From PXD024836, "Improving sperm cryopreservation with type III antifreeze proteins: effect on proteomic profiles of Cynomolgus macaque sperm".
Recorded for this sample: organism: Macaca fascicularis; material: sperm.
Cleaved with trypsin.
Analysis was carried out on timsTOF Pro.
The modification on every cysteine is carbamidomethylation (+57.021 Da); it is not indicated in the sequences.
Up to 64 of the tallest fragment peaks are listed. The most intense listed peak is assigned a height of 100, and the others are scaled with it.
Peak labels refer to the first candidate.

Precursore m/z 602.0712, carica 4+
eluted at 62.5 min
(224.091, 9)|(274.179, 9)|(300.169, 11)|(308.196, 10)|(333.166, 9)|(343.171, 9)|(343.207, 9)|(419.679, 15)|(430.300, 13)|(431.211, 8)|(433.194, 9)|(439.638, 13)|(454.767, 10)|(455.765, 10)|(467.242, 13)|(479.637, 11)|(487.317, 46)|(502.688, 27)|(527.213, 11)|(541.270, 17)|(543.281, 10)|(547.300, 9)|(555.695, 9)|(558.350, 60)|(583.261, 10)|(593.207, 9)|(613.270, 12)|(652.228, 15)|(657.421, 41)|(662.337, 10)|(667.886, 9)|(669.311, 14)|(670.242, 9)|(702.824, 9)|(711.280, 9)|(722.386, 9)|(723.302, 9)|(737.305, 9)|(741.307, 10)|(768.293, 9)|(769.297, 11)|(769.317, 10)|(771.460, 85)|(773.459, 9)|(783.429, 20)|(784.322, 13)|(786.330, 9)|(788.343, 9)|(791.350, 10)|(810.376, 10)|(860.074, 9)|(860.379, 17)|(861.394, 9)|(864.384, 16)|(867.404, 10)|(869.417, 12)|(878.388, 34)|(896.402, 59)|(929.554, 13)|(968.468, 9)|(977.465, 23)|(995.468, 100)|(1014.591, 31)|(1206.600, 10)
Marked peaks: 995.468 (b10+) | 771.460 (y8+) | 558.350 (y6+) | 896.402 (b9+) | 487.317 (y5+) | 657.421 (y7+) | 878.388 (b9-H2O+) | 1014.591 (y11+) | 977.465 (b10-H2O+) | 541.270 (int. PLWSG) | 430.300 (y4+) | 300.169 (int. LW) | 791.350 (b8-H2O+) | 455.765 (y10-NH3++)
Call: IIGEHGDSSVPLWSGVNVAGVALK, probable
PTMs: none
Share of listed intensity explained: 50%
Bond coverage: 8 of 23
Cleavage: one end was not made by the enzyme
Order taken from the database: I1-S9, P11-W13, S14-V16, V21-K24